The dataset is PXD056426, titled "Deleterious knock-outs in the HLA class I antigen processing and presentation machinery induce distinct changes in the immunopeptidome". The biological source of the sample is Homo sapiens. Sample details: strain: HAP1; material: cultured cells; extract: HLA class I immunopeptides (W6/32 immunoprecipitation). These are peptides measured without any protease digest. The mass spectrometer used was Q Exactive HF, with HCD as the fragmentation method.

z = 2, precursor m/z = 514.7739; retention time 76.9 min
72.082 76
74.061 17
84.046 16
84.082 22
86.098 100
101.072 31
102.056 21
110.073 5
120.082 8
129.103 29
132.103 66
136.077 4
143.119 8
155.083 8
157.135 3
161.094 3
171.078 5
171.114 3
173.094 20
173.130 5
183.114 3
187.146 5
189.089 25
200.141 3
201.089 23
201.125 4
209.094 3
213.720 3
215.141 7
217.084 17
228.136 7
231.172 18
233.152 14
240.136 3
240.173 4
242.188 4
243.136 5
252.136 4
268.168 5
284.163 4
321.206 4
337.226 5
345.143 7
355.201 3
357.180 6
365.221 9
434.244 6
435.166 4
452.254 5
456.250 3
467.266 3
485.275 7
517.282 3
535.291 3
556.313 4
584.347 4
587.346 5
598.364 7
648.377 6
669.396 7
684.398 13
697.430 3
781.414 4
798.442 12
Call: SEQPPGLSTL
P(correct): 0.99
Modified residues: none
Molecular formula: C44H73N11O17
Calculated monoisotopic mass: 1027.5186 Da
Error: +14.2 ppm
Matched intensity: 50%
Species: Homo sapiens
Measured neutral mass: 1027.533 Da
Order not fixed by the main ion series: S1-E2, P5-S8
Identified fragments: [(74.06, "imm T"), (84.05, "imm E-18"), (86.10, "imm L/I"), (101.07, "imm Q"), (102.06, "imm E"), (132.10, "y1"), (189.09, "a2"), (215.14, "y2-18"), (217.08, "b2"), (233.15, "y2"), (252.14, "int PPG"), (268.17, "int PGL"), (345.14, "b3"), (355.20, "int PGLS"), (365.22, "int PPGL"), (452.25, "int PPGLS"), (456.25, "int PGLST"), (587.35, "y6"), (684.40, "y7")]